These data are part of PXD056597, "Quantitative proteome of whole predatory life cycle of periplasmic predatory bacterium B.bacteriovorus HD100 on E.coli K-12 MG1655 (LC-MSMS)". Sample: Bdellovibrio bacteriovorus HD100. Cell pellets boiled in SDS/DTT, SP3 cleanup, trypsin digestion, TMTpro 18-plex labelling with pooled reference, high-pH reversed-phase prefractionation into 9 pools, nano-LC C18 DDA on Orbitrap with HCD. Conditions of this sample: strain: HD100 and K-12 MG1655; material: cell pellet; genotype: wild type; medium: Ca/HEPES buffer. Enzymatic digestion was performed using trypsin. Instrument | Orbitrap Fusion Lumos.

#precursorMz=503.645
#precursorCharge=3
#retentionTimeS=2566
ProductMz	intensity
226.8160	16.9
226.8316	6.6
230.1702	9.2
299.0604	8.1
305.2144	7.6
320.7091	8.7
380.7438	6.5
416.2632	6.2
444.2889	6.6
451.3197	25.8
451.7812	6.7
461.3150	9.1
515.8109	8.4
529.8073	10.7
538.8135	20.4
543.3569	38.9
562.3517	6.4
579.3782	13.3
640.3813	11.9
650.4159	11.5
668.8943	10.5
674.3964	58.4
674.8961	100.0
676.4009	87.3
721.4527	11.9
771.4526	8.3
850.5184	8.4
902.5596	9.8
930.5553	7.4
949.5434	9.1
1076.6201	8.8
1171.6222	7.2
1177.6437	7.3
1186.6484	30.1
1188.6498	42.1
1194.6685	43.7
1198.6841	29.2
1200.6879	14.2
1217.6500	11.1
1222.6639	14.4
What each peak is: 451.3197 -> y_1+; 579.3782 -> y_2+; 650.4159 -> y_3+; 721.4527 -> y_4+; 949.5434 -> y_6+; 461.3150 -> b_1+; 930.5553 -> b_6+; 529.8073 -> b_7++; 562.3517 -> y_2-NH3+; 543.3569 -> b_2-NH3+; 320.7091 -> b_3-NH3++; 771.4526 -> b_4-NH3+; 902.5596 -> a_6+; 305.2144 -> tag ion
Shortlist:
- [+304.2071]-RVPMAAQK[+304.2071] | confident
Modifications: a TMTpro tag on the N-terminus and a TMTpro tag on K8 | Calculated mass: 1507.9154 Da | Share of listed intensity explained: 24% | Bonds covered: 6 of 7 | Protein match: ATP-dependent RNA helicase (rhlB, Q6MHS8) | Taxon: Bdellovibrio bacteriovorus | Observed mass: 1507.913 Da | Stretches of unproven order: P3-M4